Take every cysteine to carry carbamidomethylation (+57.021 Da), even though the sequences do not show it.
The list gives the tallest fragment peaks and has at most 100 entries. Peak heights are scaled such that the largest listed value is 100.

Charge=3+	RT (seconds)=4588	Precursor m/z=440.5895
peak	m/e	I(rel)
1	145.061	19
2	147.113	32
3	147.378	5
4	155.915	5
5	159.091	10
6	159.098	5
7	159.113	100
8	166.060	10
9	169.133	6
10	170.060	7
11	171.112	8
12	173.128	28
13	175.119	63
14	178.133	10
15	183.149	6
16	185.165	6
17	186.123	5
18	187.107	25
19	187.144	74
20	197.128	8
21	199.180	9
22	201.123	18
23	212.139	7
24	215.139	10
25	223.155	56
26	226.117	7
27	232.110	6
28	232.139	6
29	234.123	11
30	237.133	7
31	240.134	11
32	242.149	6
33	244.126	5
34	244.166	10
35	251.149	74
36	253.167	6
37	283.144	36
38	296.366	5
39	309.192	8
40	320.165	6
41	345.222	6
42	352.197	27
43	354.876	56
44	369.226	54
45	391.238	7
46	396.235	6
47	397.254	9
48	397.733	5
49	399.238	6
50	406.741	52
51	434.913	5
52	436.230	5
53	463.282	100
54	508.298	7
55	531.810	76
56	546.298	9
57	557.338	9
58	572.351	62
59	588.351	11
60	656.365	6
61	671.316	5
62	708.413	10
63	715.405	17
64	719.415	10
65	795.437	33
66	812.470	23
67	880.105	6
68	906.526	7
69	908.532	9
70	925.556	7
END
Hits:
- GLAVGIALVMYGR 90%
Modifications: none
Elemental formula: C60H102N16O15S
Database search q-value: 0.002
Precursor neutral mass: 1318.747 Da
Stretches of unproven order: G1-L2, V4-M10
Marked peaks:
  175.119 y1
  171.112 b2
  925.556 b10
  242.149 b3
  232.139 y2
  434.913 prec-NH3³⁺

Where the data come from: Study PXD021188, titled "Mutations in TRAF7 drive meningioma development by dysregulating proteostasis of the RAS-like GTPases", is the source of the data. In terms of species, the sample is from Homo sapiens. Tryptic digests of meningeal cells; about 3 µg peptides on an Ultimate 3000 RSLCnano with in-house C18 column and 140 min gradient, coupled to a Q Exactive HF; data-dependent top-16 acquisition, positive mode, HCD. The sample: material: primary meningeal cells; extract: tryptic digest, total proteome. Digestion protease: trypsin. Which instrument? Q Exactive HF.